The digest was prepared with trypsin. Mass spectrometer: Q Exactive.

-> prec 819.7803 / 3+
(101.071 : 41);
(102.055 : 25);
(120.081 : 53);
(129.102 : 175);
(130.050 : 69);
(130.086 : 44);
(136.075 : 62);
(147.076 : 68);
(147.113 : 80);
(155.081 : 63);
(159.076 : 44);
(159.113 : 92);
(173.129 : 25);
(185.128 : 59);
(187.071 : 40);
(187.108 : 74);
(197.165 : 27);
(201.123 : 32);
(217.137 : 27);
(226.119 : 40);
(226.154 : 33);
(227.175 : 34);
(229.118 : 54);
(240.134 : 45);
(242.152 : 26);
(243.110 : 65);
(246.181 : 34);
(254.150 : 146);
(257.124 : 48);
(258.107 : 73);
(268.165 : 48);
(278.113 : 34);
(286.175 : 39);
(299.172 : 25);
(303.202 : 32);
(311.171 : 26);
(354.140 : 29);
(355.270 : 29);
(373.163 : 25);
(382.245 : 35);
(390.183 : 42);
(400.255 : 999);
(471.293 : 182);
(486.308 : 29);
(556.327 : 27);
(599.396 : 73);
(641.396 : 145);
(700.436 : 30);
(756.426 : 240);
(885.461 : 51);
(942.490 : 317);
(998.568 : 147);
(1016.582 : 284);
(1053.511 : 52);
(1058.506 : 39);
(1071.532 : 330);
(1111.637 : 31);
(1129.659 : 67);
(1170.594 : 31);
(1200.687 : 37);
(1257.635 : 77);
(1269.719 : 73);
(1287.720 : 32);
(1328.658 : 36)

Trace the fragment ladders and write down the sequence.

Neutral precursor mass: 2456.319 Da, from m/z 819.7803 at charge 3+.

y ions, from the C-terminus, starting at water plus a proton (19.018):
y1 147.113: +128.095 = K
y2 246.181: +99.068 = V
y3 303.202: +57.021 = G
y4 400.255: +97.053 = P
y5 471.293: +71.038 = A
y7 641.396: +170.103 = a gap that may be A + V, or G + L/I (this step gives no order)
y8 756.426: +115.030 = a gap consistent with D
y9 885.461: +129.035 = E
y10 942.490: +57.029 = G
y11 1071.532: +129.042 = E
y12 1170.594: +99.062 = V
y13 1257.635: +87.041 = S
y14 1328.658: +71.023 = A
MH+ exceeds the last y ion by 1128.67, corresponding to a gap (residues unknown)

b fragments, read from the N-terminus, starting with one proton (1.007):
b 355.270: +354.263 = a gap (residues unknown)
b 486.308: +131.038 = M
b 599.396: +113.088 = L/I
b 700.436: +101.040 = T
b 1016.582: +316.146 = a gap (residues unknown)
b 1129.659: +113.077 = L/I
b 1200.687: +71.028 = A
b 1287.720: +87.033 = S

Together the steps give [354.263 Da]MLT[316.146 Da]LASVEGE[115.030 Da][170.103 Da]APGVK, with each open stretch written as its mass. Mass does not tell L from I, so L stands for either.

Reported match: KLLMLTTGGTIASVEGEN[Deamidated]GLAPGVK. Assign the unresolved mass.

KLL accounts for the 354.263 gap (calc. 354.263).
TGGT accounts for the 316.146 gap (calc. 316.138).
N[Deamidated] accounts for the 115.030 gap (calc. 115.027).
GL accounts for the 170.103 gap (calc. 170.106).
Peptide mass: 2456.320 Da (calculated).

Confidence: 99%
Peaks accounted for: y_1 at 147.11, y_2 at 246.18, y_3 at 303.20, y_4 at 400.26, y_5 at 471.29, y_7 at 641.40, y_8 at 756.43, y_9 at 885.46, y_10 at 942.49, y_11 at 1071.53, y_12 at 1170.59, y_13 at 1257.64, y_14 at 1328.66, b_3 at 355.27, b_4 at 486.31, b_5 at 599.40, b_6 at 700.44, b_10 at 1016.58, b_11 at 1129.66, b_12 at 1200.69, b_13 at 1287.72, y_1-18 at 129.10, y_1-17 at 130.09, y_3-17 at 286.18, y_4-18 at 382.25, y_11-18 at 1053.51, b_10-18 at 998.57, b_11-18 at 1111.64, b_11-18^2 at 556.33, b_13-18 at 1269.72, internal-PG at 155.08, internal-TG at 159.08, internal-SV-28 at 159.11, internal-IA at 185.13, internal-EG at 187.07, internal-SV at 187.11, internal-VE-28 at 201.12, internal-APG at 226.12, internal-LL at 227.18, internal-VE at 229.12, internal-GLA at 242.15, internal-PGV at 254.15, Imm-E at 102.06